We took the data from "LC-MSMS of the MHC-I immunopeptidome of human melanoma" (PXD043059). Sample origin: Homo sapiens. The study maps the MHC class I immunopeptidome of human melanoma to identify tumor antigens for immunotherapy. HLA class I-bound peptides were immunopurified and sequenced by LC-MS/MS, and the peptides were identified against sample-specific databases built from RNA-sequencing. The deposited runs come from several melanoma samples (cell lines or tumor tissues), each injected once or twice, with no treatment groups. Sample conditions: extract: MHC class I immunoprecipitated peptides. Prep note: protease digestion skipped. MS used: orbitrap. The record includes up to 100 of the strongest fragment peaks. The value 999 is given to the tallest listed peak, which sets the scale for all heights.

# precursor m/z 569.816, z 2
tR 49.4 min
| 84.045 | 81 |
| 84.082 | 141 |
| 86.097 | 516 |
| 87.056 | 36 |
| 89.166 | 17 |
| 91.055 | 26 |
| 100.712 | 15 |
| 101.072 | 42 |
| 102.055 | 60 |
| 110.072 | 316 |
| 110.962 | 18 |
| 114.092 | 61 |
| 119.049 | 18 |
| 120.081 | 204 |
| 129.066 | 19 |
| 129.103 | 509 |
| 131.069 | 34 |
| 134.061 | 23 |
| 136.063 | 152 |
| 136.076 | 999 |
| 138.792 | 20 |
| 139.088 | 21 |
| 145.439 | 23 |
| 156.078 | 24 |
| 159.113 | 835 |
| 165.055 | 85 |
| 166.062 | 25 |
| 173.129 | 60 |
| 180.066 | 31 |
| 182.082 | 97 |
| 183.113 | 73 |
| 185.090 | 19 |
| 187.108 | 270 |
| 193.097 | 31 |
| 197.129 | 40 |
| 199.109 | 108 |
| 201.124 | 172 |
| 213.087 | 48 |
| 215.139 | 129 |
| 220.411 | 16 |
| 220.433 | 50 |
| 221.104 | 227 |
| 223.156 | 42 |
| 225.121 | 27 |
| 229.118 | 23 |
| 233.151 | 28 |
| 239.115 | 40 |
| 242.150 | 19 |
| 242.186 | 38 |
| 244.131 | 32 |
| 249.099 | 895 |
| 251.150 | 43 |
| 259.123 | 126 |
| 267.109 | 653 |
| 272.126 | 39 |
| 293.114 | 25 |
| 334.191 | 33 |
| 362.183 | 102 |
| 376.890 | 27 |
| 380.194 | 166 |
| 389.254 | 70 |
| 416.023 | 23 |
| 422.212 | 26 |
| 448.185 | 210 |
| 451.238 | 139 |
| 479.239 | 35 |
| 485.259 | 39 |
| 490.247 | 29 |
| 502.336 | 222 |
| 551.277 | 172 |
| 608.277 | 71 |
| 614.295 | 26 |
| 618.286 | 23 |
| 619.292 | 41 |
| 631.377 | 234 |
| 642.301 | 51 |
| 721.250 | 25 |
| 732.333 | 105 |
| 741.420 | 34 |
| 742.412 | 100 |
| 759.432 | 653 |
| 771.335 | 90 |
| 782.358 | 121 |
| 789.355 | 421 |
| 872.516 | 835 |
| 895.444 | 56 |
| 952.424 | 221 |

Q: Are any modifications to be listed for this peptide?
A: Nope.

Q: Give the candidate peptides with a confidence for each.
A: EHIQEIRTL
Posterior probability: 0.99
Close rivals: nothing close

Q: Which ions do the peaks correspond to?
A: y(2) at 233.151, y(3) at 389.254, y(4) at 502.336, y(5) at 631.377, y(6) at 759.432, y(7) at 872.516, b(2) at 267.109, b(3) at 380.194, y(1)-H2O at 114.092, y(2)-H2O at 215.139, y(6)-H2O at 741.420, y(6)-NH3 at 742.412, b(2)-H2O at 249.099, b(3)-H2O at 362.183, b(4)-H2O at 490.247, b(5)-H2O at 619.292, a(1) at 102.055, a(2) at 239.115, HI-CO internal at 223.156, IQ internal at 242.150, HI internal at 251.150, imm E-H2O at 84.045, imm L/I at 86.097, imm Q at 101.072, imm H at 110.072

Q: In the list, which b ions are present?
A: b2 and b3.

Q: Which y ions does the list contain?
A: y2, y3, y4, y5, y6 and y7.

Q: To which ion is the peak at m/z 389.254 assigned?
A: The signal at m/z 389.254 is annotated y(3): the last 3 residues (RTL), charge 1+.